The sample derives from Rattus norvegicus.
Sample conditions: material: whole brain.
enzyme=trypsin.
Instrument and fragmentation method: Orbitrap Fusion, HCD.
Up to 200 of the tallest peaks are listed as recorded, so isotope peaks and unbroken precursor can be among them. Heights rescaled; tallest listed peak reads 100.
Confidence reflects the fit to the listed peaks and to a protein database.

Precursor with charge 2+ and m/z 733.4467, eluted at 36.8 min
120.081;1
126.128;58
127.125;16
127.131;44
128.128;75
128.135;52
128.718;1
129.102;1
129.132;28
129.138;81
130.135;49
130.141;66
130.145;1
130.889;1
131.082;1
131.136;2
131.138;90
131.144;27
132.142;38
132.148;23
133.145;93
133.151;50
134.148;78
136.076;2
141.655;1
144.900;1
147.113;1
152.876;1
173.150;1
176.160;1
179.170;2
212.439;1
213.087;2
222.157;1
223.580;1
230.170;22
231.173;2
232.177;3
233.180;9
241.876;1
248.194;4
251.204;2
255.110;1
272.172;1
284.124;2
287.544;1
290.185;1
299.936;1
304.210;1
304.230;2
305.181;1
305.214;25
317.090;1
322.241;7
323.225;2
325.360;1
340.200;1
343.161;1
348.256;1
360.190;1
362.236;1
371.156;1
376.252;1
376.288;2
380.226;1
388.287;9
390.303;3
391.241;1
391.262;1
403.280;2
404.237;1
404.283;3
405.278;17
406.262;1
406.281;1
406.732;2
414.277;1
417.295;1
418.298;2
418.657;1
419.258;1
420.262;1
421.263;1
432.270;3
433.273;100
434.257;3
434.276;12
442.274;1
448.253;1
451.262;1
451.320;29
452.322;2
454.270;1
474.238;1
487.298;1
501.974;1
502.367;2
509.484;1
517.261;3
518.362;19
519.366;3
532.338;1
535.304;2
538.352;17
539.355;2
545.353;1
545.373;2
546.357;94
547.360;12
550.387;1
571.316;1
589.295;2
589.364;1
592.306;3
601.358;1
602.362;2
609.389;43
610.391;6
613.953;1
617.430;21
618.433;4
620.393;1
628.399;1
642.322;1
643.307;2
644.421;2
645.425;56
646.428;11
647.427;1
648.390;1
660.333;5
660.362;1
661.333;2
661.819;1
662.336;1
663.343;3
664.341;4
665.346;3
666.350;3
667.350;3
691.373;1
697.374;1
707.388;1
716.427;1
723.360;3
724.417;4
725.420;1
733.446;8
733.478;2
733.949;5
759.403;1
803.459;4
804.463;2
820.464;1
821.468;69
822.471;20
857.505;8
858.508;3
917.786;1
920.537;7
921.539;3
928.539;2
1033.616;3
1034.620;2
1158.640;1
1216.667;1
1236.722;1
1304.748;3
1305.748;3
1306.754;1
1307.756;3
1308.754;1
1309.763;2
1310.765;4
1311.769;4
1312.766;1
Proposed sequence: [TMTpro]-QLVPDASK[TMTpro]
Probability: 0.99
Mods: a TMTpro tag on the N-terminus and a TMTpro tag on K8 | Elemental formula: C53[13C]14H114N12[15N]4O19 | Theoretical neutral mass: 1464.8797 Da | Share of listed intensity explained: 87% | Cleavages seen: 7 of 7 | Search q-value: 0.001 | Source protein: PDZ and LIM domain protein 7 (Pdlim7, Q9Z1Z9) | Protein positions: 138-145 | Neutral mass: 1464.879 Da | Residues whose order the peaks leave open: none
Explained peaks: 126.128 reporter | 127.125 reporter | 127.131 reporter | 128.128 reporter | 128.135 reporter | 129.132 reporter | 129.138 reporter | 130.135 reporter | 130.141 reporter | 130.145 reporter | 131.136 reporter | 131.138 reporter | 131.144 reporter | 132.142 reporter | 132.148 reporter | 133.145 reporter | 133.151 reporter | 134.148 reporter | 213.087 int PD | 284.124 int PDA | 305.214 intact tag | 371.156 int PDAS | 405.278 a1 | 406.281 a1 M+1 | 433.273 b1 | 434.276 b1 M+1 | 451.320 y1 | 452.322 y1 M+1 | 518.362 a2 | 519.366 a2 M+1 | 538.352 y2 | 539.355 y2 M+1 | 546.357 b2 | 547.360 b2 M+1 | 609.389 y3 | 610.391 y3 M+1 | 617.430 a3 | 618.433 a3 M+1 | 628.399 b3-NH3 | 645.425 b3 | 646.428 b3 M+1 | 647.427 b3 M+2 | 707.388 y4-NH3 | 724.417 y4 | 725.420 y4 M+1 | 733.446 prec(2+) | 733.949 prec(2+) M+1 | 803.459 y5-H2O | 804.463 y5-H2O M+1 | 821.468 y5 | 822.471 y5 M+1 | 857.505 b5 | 858.508 b5 M+1 | 920.537 y6 | 921.539 y6 M+1 | 928.539 b6 | 1033.616 y7 | 1034.620 y7 M+1